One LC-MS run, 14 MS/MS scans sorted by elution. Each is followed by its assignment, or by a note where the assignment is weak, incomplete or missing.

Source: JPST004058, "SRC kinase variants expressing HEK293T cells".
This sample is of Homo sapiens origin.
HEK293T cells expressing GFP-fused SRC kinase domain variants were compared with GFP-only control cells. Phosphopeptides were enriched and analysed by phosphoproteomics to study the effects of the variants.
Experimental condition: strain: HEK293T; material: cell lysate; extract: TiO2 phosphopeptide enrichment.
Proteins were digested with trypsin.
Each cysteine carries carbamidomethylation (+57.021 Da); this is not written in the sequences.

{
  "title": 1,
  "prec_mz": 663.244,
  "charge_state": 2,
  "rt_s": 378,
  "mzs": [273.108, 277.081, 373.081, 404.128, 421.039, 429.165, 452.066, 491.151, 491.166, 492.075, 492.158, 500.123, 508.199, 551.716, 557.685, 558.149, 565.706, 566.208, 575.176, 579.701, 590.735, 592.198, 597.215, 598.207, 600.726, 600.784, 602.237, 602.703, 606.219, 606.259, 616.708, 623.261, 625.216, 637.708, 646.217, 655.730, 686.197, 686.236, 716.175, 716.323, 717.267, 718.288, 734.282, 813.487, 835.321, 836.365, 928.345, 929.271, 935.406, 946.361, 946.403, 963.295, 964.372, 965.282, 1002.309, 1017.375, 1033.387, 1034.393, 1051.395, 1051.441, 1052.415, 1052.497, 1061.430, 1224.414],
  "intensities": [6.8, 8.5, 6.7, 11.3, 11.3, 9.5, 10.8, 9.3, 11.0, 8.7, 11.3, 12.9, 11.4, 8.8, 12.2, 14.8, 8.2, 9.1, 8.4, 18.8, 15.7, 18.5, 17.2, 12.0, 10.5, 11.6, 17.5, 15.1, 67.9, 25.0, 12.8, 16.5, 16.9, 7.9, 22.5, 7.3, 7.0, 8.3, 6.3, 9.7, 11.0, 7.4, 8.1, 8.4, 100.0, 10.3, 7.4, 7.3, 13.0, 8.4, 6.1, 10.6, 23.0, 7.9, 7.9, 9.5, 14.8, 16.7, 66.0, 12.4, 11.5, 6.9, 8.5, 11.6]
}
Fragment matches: [(606.219, "y4"), (734.282, "y5 +Q"), (835.321, "y6 +T"), (964.372, "y7 +E"), (1051.395, "y8 +S"), (491.151, "b4"), (592.198, "b5 +T"), (963.295, "b7 +QY(+79.97)"), (946.361, "y7-H2O"), (1033.387, "y8-H2O"), (597.215, "y9-H2O++"), (575.176, "b5-NH3"), (1034.393, "y8-H2O iso1")]
Proposed peptide: NCSETQY(+79.97)ESK - near certain
Intensity explained: 40%
From protein: 14-3-3 protein gamma (YWHAG, P61981)
Species: Homo sapiens

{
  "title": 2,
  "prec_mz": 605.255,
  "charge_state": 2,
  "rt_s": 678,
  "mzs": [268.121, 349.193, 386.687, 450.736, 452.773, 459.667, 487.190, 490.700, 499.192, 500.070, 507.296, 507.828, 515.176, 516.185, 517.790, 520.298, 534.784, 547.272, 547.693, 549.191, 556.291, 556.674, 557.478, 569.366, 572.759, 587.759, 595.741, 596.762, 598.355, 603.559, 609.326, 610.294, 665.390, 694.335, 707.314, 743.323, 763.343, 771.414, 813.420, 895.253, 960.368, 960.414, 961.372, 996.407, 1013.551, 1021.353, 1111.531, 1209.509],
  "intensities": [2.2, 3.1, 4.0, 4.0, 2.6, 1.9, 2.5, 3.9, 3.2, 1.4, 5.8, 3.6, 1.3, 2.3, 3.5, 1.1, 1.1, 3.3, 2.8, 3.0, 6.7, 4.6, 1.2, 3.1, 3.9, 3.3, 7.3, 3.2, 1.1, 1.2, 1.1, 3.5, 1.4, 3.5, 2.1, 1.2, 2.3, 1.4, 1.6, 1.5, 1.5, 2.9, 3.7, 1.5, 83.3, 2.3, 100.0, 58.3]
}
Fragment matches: [(516.185, "y4"), (743.323, "y6 +RA"), (694.335, "b6"), (763.343, "b7-H3PO4"), (1209.509, "p")]
Proposed peptide: VT(+79.97)VSRAS(+79.97)SSR - long shot; or VTVS(+79.97)RAS(+79.97)SSR - long shot; or VT(+79.97)VSRASSS(+79.97)R - long shot; or VT(+79.97)VSRASS(+79.97)SR - long shot
Localization is not certain.

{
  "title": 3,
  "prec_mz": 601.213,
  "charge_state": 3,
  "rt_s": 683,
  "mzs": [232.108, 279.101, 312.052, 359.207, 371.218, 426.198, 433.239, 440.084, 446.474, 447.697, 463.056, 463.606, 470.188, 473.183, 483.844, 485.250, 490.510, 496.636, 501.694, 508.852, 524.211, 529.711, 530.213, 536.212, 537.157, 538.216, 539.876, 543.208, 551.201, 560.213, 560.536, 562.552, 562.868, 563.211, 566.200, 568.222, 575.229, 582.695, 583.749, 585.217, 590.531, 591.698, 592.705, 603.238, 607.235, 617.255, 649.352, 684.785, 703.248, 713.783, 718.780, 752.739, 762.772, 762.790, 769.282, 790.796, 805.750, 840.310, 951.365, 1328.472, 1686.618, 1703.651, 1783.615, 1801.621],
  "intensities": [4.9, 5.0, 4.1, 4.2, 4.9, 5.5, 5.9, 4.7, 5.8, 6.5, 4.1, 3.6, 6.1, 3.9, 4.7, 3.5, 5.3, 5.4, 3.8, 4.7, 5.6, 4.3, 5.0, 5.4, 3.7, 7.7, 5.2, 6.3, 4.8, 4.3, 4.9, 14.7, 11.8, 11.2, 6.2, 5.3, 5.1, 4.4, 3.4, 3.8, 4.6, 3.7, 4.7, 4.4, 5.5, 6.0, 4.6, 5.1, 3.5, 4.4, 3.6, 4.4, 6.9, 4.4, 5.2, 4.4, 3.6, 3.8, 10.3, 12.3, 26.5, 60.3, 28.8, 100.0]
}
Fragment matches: [(359.207, "y3 +PSR"), (538.216, "y8++"), (1686.618, "y13"), (279.101, "b2 +DY"), (473.183, "b4 +GH"), (560.213, "b5 +S"), (585.217, "y4-NH3"), (529.711, "y8-NH3++"), (684.785, "y11-H3PO4++"), (591.698, "b10-H2O++"), (805.750, "b13-NH3++"), (530.213, "y8-NH3++ iso1")]
Proposed peptide: DYGHSS(+79.97)SRDDY(+79.97)PSR - toss-up; or DYGHS(+79.97)SSRDDY(+79.97)PSR - long shot; or DYGHSS(+79.97)S(+79.97)RDDYPSR - long shot; or DYGHSSS(+79.97)RDDY(+79.97)PSR - long shot
Localization is not certain.

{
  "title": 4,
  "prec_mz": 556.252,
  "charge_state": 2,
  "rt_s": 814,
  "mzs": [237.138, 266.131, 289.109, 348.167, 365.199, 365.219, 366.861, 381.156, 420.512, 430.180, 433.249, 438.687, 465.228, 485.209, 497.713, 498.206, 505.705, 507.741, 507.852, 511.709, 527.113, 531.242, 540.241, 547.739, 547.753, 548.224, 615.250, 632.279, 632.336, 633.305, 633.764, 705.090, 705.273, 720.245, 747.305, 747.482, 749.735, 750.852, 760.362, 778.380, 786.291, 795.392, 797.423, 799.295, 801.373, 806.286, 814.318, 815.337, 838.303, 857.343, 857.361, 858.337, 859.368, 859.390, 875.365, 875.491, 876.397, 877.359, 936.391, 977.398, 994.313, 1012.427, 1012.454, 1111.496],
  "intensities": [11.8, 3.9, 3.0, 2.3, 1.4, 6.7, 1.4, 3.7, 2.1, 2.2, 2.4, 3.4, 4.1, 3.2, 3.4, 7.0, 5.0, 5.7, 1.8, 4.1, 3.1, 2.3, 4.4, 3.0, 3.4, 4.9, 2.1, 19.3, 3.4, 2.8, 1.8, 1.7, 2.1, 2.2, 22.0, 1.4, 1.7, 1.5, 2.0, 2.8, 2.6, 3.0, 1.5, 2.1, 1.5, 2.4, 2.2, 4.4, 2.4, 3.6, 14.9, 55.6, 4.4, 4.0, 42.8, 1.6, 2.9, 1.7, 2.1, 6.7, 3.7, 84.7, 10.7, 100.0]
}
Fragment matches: [(531.242, "y3 +Y(+79.97)IR"), (632.279, "y4 +T"), (747.305, "y5 +D"), (875.365, "y6 +Q"), (1012.427, "y7 +H"), (237.138, "b2 +VH"), (365.199, "b3 +Q"), (615.250, "y4-NH3"), (857.361, "y6-H2O"), (858.337, "y6-NH3"), (497.713, "y7-H2O++"), (498.206, "y7-NH3++"), (348.167, "b3-NH3"), (806.286, "b6-H2O"), (547.739, "p-NH3++"), (1111.496, "p")]
Proposed peptide: VHQDTY(+79.97)IR - near certain
Intensity explained: 71%
From protein: Engulfment and cell motility protein 2 (ELMO2, Q96JJ3)
Species: Homo sapiens

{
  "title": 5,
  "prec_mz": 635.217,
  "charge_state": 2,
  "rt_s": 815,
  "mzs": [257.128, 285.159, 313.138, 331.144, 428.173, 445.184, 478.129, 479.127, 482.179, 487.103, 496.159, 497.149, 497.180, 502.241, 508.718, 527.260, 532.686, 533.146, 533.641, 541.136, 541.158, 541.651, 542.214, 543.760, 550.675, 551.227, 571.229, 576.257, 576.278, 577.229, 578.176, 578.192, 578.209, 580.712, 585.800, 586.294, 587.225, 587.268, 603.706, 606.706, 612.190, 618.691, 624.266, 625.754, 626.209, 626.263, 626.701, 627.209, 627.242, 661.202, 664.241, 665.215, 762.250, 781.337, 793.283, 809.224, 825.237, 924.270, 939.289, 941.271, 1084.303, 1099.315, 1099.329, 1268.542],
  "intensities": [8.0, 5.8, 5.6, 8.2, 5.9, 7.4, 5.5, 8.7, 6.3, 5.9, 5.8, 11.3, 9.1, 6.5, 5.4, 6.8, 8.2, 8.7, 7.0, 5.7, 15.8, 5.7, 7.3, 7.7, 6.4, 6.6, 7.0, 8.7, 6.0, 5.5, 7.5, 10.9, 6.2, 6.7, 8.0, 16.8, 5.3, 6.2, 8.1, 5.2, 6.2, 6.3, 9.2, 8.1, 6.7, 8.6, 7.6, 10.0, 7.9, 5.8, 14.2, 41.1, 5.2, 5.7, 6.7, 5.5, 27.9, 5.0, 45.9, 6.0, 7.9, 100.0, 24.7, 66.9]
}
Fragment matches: [(578.176, "y3 +Y(+79.97)CR"), (665.215, "y4 +S"), (825.237, "y5 +C"), (939.289, "y6 +N"), (1099.315, "y7 +C"), (606.706, "y8++ +I"), (331.144, "b3 +GIC"), (445.184, "b4 +N"), (541.158, "y7-H2O++"), (541.651, "y7-NH3++"), (313.138, "b3-H2O"), (626.209, "p-H2O++"), (626.701, "p-NH3++")]
Proposed peptide: GICNCSY(+79.97)CR - near certain
Intensity explained: 39%
From protein: Cell division cycle-associated 7-like protein (CDCA7L, Q96GN5)
Species: Homo sapiens

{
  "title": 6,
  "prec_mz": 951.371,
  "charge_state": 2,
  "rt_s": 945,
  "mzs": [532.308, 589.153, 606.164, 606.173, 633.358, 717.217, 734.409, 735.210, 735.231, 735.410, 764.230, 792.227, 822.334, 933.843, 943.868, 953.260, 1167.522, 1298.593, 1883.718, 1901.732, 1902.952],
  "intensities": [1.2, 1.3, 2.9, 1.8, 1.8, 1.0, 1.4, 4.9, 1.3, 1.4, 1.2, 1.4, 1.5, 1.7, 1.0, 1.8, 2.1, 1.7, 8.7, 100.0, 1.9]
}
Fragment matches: [(532.308, "y5"), (633.358, "y6 +T"), (734.409, "y7 +T"), (1167.522, "y11"), (606.164, "b4"), (735.210, "b5 +E"), (792.227, "b6 +G"), (764.230, "a6"), (1901.732, "p")]
Proposed peptide: TCTY(+79.97)EGCSETTSQVAK - very likely
Intensity explained: 82%
From protein: Regulatory factor X-associated protein (RFXAP, O00287)
Species: Homo sapiens

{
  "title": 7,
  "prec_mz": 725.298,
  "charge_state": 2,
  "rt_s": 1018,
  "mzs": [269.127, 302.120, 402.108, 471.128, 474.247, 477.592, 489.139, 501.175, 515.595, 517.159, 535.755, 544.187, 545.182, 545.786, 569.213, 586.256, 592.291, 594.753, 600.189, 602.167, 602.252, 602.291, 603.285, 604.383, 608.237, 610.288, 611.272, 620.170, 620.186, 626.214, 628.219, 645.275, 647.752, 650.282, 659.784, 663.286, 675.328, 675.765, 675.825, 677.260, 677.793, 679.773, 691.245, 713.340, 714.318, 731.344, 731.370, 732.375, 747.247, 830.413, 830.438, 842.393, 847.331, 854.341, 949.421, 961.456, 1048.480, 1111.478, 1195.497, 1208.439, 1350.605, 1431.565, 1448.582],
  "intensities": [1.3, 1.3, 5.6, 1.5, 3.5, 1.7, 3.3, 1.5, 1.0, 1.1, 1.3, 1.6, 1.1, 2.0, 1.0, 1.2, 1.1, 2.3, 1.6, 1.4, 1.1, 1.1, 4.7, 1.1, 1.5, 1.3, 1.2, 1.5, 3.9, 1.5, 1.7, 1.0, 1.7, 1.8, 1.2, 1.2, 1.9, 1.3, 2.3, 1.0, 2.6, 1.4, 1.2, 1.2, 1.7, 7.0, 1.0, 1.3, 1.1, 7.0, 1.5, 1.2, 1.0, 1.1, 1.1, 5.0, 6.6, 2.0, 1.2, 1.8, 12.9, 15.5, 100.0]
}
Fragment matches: [(474.247, "y4"), (603.285, "y5 +E"), (731.344, "y6 +Q"), (830.413, "y7 +V"), (961.456, "y8 +M"), (1048.480, "y9 +S"), (402.108, "b3 +TGY(+79.97)"), (489.139, "b4 +S"), (620.186, "b5 +M"), (586.256, "y5-NH3"), (713.340, "y6-H2O"), (714.318, "y6-NH3"), (471.128, "b4-H2O"), (602.167, "b5-H2O")]
Proposed peptide: TGY(+79.97)SMVQENGQR - near certain
Intensity explained: 22%
From protein: RNA-binding protein 47 (RBM47, A0AV96)
Species: Homo sapiens

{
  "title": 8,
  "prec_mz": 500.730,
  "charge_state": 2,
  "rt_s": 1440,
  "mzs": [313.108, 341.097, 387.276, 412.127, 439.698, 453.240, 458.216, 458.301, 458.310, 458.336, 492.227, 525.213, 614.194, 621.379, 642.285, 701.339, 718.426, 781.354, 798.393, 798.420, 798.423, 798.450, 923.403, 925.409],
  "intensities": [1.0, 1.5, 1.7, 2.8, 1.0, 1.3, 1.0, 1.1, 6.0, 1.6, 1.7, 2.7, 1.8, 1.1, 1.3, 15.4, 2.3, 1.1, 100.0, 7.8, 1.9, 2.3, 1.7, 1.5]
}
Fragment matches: [(387.276, "y3 +LVR"), (458.310, "y4 +A"), (701.339, "y5 +Y(+79.97)"), (798.393, "y6 +P"), (412.127, "internal PY(+79.97)A"), (525.213, "internal PY(+79.97)AL")]
Proposed peptide: SDPY(+79.97)ALVR - near certain
Intensity explained: 79%
From protein: Extended synaptotagmin-1 (ESYT1, Q9BSJ8)
Species: Homo sapiens

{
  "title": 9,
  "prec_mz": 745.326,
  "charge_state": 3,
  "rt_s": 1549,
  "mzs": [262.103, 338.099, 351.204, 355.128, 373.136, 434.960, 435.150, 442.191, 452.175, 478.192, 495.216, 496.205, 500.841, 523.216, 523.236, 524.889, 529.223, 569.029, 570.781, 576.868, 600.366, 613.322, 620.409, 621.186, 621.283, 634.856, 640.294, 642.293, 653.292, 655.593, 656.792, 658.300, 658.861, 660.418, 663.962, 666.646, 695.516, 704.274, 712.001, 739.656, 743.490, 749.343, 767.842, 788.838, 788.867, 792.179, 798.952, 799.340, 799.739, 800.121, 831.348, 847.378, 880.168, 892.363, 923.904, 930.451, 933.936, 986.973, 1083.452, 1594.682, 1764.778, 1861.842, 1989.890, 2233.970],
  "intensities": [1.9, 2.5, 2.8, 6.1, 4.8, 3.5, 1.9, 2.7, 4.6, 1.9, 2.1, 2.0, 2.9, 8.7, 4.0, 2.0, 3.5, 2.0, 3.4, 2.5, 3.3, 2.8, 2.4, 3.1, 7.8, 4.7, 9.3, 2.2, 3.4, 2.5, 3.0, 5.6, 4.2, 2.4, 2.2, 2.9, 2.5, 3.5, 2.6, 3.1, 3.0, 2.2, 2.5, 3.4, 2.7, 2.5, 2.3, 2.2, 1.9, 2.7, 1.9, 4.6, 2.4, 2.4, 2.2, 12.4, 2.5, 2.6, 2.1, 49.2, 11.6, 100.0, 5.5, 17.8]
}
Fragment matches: [(1594.682, "y14"), (847.378, "y15++ +V"), (1764.778, "y16 +A"), (1861.842, "y17 +P"), (621.283, "y17+++"), (1989.890, "y18 +Q"), (373.136, "b3 +EDQ"), (640.294, "b6 +PAV"), (788.838, "y14-H2O++"), (355.128, "b3-H2O"), (452.175, "b4-H2O"), (523.216, "b5-H2O"), (739.656, "p-NH3+++"), (2233.970, "p")]
Proposed peptide: EDQPAVPGETQGDSY(+79.97)FTGKK - very likely
Intensity explained: 62%
From protein: WD repeat-containing protein 3 (WDR3, Q9UNX4)
Species: Homo sapiens

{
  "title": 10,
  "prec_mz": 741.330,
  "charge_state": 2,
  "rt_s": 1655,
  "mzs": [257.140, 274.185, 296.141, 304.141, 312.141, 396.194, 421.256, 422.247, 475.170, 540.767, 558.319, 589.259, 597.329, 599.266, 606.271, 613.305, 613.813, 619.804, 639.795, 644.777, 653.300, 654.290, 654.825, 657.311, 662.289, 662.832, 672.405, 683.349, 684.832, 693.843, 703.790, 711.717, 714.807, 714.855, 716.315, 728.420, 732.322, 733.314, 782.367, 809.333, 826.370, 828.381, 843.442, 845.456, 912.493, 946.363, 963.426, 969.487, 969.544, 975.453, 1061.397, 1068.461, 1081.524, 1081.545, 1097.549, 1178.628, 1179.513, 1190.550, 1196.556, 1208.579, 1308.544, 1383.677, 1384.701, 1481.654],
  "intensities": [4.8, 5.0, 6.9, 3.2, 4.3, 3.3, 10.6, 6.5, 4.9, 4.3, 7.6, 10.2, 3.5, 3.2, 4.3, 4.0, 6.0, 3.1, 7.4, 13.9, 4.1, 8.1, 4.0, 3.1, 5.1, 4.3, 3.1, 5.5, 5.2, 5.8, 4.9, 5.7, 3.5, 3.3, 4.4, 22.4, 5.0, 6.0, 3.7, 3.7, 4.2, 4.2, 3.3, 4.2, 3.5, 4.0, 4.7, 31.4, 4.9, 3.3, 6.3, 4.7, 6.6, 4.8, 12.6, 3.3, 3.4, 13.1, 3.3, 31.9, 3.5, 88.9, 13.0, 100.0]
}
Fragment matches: [(274.185, "y2 +VR"), (421.256, "y3 +F"), (558.319, "y4 +H"), (728.420, "y6 +GL"), (843.442, "y7 +D"), (662.289, "y11++"), (1061.397, "b10"), (969.487, "y9-H3PO4"), (1097.549, "y10-H3PO4"), (589.259, "y10-H2O++"), (613.305, "y11-H3PO4++"), (653.300, "y11-H2O++"), (826.370, "b9-H3PO4"), (963.426, "b10-H3PO4"), (732.322, "p-H2O++")]
Proposed peptide: SAQQGS(+79.97)DGLHFVR - near certain
Intensity explained: 23%
From protein: WD repeat-containing protein 62 (WDR62, O43379)
Species: Homo sapiens

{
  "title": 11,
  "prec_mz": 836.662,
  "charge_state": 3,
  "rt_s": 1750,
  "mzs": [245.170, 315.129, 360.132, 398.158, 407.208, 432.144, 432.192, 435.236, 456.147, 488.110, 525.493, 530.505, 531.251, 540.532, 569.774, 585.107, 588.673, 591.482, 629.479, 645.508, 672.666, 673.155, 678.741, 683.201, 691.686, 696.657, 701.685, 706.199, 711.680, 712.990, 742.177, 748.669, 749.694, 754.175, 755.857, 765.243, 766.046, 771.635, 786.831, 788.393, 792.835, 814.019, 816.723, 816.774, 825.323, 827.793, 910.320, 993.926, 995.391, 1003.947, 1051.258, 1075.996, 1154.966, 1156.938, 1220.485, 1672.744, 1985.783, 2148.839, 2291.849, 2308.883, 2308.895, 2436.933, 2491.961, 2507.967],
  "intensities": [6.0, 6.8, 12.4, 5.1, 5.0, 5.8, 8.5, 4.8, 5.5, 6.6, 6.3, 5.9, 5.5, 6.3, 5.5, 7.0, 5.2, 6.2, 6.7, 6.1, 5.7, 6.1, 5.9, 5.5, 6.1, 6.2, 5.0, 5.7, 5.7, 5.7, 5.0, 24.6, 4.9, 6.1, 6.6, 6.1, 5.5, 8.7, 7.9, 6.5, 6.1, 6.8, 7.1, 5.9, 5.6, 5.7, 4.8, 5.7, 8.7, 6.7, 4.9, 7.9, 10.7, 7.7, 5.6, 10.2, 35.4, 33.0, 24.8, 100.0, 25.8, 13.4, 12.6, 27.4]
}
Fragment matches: [(569.774, "y9++"), (1985.783, "y15"), (2148.839, "y16 +Y"), (2308.883, "y17 +C"), (2436.933, "y18 +Q"), (360.132, "b3 +AQC"), (2291.849, "y17-NH3"), (2507.967, "p")]
Proposed peptide: AQCYMDTEQY(+79.97)EEAVRDYEK - likely; or AQCY(+79.97)MDTEQYEEAVRDYEK - long shot; or AQCYMDTEQYEEAVRDY(+79.97)EK - long shot
Localization is not certain.
From protein: DnaJ homolog subfamily C member 7 (DNAJC7, Q99615)
Species: Homo sapiens

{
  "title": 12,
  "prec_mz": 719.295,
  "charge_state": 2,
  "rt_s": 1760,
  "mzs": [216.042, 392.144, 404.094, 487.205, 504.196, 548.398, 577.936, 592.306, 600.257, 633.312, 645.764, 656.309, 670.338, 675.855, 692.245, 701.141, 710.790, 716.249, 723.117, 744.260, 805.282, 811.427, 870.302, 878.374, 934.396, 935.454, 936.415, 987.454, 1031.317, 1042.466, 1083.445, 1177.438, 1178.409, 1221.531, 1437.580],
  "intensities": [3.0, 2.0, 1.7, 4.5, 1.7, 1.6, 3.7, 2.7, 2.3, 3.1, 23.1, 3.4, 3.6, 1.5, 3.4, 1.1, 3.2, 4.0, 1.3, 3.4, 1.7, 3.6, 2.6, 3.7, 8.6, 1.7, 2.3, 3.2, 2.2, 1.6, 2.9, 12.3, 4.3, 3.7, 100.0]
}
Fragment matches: [(633.312, "y5"), (934.396, "y8 +GDE"), (1177.438, "y9 +Y(+79.97)"), (645.764, "y10++ +L"), (504.196, "b3 +FLY(+79.97)"), (805.282, "b6 +GDE"), (1178.409, "b9 +EED"), (710.790, "p-NH3++"), (1437.580, "p"), (487.205, "internal EEDL"), (216.042, "Y(ph) immonium")]
Proposed peptide: FLY(+79.97)GDEEEDLK - near certain
Intensity explained: 72%
From protein: Zinc finger protein 318 (ZNF318, Q5VUA4)
Species: Homo sapiens

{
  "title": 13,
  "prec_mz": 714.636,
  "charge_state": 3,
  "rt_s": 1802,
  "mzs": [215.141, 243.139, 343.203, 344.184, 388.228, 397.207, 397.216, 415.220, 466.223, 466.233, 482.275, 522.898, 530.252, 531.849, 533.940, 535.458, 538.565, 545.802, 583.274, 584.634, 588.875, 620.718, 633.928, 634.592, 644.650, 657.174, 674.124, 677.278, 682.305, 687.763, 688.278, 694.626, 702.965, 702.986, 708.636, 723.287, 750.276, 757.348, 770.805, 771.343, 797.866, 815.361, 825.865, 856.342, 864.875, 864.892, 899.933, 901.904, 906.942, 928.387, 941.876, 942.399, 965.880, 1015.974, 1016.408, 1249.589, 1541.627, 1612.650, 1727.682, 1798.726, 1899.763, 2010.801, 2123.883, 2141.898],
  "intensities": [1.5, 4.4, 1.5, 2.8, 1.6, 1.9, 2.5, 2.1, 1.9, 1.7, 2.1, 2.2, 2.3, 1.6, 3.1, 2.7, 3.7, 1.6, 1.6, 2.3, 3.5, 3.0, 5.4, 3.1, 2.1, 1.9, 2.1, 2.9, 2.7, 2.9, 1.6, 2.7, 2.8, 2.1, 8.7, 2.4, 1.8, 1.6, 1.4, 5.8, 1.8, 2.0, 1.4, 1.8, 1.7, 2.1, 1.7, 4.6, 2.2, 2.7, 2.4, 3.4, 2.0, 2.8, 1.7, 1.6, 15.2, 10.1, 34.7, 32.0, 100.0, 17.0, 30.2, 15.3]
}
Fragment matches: [(1541.627, "y11"), (1612.650, "y12 +A"), (1727.682, "y13 +D"), (1798.726, "y14 +A"), (1899.763, "y15 +T"), (633.928, "y15+++"), (344.184, "b3 +LET"), (415.220, "b4 +A"), (530.252, "b5 +D"), (941.876, "y15-NH3++"), (2010.801, "y16-H2O"), (397.207, "b4-H2O"), (583.274, "b6-H2O"), (215.141, "a2"), (708.636, "p-H2O+++"), (2141.898, "p")]
Proposed peptide: LETADAPARLEY(+79.97)Y(+79.97)ENAR - very likely
Intensity explained: 64%
From protein: Insulin receptor substrate 4 (IRS4, O14654)
Species: Homo sapiens

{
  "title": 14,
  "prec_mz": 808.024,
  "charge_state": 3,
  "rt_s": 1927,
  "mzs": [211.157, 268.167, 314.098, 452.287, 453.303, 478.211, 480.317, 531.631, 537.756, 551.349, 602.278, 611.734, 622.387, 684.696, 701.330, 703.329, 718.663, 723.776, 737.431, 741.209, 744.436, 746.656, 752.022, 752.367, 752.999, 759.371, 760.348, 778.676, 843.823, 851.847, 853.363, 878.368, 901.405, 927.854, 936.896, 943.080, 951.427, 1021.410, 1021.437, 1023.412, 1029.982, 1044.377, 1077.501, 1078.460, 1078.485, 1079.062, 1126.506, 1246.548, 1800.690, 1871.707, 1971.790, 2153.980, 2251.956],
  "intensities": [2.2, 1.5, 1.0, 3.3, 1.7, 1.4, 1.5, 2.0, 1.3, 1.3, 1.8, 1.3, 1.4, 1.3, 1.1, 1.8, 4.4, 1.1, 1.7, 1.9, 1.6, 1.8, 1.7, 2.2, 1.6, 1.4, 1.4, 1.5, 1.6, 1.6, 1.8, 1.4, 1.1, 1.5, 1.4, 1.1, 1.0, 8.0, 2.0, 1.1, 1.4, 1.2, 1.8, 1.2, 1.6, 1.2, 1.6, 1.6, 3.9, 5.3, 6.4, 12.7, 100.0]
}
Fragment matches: [(537.756, "y9++"), (602.278, "y10++ +E"), (1800.690, "y15"), (1871.707, "y16 +A"), (1021.410, "y18++ +AV"), (2251.956, "y20 +PI"), (1126.506, "y20++"), (268.167, "b3 +AVP"), (452.287, "b5 +IA"), (551.349, "b6 +V"), (622.387, "b7 +A"), (737.431, "b8 +D"), (851.847, "y15-H3PO4++"), (927.854, "y16-NH3++"), (936.896, "y17-H3PO4++"), (2153.980, "y20-H3PO4"), (1077.501, "y20-H3PO4++")]
Proposed peptide: AVPIAVADEGES(+79.97)ESEDDDLKPR - very likely
Intensity explained: 71%
From protein: Ubiquitin carboxyl-terminal hydrolase 20 (USP20, Q9Y2K6)
Species: Homo sapiens